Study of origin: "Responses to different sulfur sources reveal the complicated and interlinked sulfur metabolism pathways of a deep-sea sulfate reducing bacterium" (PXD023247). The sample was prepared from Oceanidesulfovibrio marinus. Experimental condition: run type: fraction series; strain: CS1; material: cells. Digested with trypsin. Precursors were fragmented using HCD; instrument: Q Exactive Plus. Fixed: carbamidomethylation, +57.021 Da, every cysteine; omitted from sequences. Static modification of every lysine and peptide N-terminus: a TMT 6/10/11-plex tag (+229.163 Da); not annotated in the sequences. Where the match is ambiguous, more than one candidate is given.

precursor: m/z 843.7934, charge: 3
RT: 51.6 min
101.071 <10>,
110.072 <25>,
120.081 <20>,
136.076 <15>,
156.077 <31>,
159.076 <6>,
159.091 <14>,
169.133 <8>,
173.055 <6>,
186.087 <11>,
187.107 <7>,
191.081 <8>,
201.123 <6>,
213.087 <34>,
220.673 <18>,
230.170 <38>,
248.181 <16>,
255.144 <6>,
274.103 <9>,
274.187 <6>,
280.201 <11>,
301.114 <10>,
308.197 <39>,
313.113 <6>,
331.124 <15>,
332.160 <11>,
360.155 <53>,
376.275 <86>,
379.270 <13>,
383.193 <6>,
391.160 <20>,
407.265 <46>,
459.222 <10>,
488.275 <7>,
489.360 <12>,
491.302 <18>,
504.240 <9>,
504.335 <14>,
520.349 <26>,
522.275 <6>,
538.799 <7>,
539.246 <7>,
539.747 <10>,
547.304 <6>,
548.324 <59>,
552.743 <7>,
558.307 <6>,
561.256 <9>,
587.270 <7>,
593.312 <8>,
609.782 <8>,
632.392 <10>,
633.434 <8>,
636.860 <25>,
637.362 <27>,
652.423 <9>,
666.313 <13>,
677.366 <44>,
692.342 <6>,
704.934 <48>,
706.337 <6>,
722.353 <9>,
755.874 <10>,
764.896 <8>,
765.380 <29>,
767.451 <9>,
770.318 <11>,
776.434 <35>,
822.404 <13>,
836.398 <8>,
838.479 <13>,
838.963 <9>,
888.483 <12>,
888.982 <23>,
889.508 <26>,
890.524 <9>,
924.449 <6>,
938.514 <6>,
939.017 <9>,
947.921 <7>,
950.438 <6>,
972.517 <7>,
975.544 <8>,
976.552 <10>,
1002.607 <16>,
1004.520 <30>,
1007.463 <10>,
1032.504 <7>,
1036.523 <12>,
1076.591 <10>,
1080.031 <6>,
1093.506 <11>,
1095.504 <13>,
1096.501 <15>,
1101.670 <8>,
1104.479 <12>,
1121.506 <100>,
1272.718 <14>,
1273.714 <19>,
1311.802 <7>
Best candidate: YEAENNGNPPLVILVEGDK (very high)
Modifications: only the fixed ones; Formula: C107[13C]8H183N25[15N]2O36; Mass error: +2.2 ppm; Cleavages seen: 15 of 18; Source protein: Tungsten ABC transporter substrate-binding protein (DQK91_04890, A0A6P1ZKL6)
Peak labels: 1121.506 [b8]; 376.275 [y1]; 548.324 [y3]; 704.934 [y11(2+)]; 407.265 [internal-PPLV]; 677.366 [y4]; 308.197 [internal-PPL]; 230.170 [intact tag]; 776.434 [y5]; 520.349 [internal-PPLVI]; 491.302 [y2]; 1002.607 [y7]; 136.076 [imm(Y)]; 838.479 [y14-H2O(2+)]; 1104.479 [b8-NH3]; 1093.506 [a8]; 1007.463 [b7]; 722.353 [b4]; 836.398 [b5]; 593.312 [b3]; 1101.670 [y8]; 633.434 [internal-PPLVIL]; 1311.802 [y10]; 950.438 [b6]; 522.275 [b2]